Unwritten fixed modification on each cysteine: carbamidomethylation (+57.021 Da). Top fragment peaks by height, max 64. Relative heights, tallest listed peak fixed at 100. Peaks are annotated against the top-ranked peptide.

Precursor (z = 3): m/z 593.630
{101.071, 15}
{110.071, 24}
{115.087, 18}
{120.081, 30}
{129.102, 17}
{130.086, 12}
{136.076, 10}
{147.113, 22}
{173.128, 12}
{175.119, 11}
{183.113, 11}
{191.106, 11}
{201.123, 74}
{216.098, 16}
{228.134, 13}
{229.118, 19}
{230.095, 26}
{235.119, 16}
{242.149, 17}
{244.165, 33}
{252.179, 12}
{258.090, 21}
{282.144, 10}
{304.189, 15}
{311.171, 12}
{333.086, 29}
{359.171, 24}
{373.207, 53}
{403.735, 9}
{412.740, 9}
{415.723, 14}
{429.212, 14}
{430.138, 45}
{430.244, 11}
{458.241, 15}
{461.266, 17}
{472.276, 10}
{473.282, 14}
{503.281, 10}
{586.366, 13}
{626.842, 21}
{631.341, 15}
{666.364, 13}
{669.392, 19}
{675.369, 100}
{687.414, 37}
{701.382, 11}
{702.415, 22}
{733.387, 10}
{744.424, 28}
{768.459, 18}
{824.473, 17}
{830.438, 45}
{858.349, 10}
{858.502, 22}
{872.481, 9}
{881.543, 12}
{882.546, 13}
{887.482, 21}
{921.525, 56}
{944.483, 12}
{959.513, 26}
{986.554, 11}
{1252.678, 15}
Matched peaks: {"101.071": "imm. Q", "110.071": "imm. H", "120.081": "imm. F", "175.119": "y1", "230.095": "a2", "258.090": "b2", "282.144": "internal PPS", "333.086": "internal CGD", "403.735": "y7-H2O++", "412.740": "y7++", "429.212": "internal PPSF", "430.138": "b4", "461.266": "y8++", "473.282": "y4", "586.366": "y5", "626.842": "y11++", "666.364": "y12-H2O++", "675.369": "y12++", "687.414": "y6", "824.473": "y7", "858.349": "b8", "921.525": "y8", "1252.678": "y11"}
Ranked matches: {"PCGDPPSFPHTILQGR": "90%"}
Modifications: only the fixed ones
Bonds covered: 9 of 15
Protein: Sushi domain-containing protein 5 (SUSD5, O60279)
Location: 139-154
Order not fixed by the main ion series: P1-C2, G3-D4, P6-F8, L13-G15
Probable second peptide in the scan: AGINPFNVPEK, 2+, precursor 593.32. Ions: y1 147.113, b3 242.149, y3 373.207, y4 472.276, y6 733.387, y7 830.438, y8 944.483

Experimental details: Derived from Homo sapiens. Conditions of this sample: strain: HEK293; material: cells; extract: total proteome; method: SILAC labelling; fraction: 07. For digestion, trypsin was used. Fragmentation by HCD.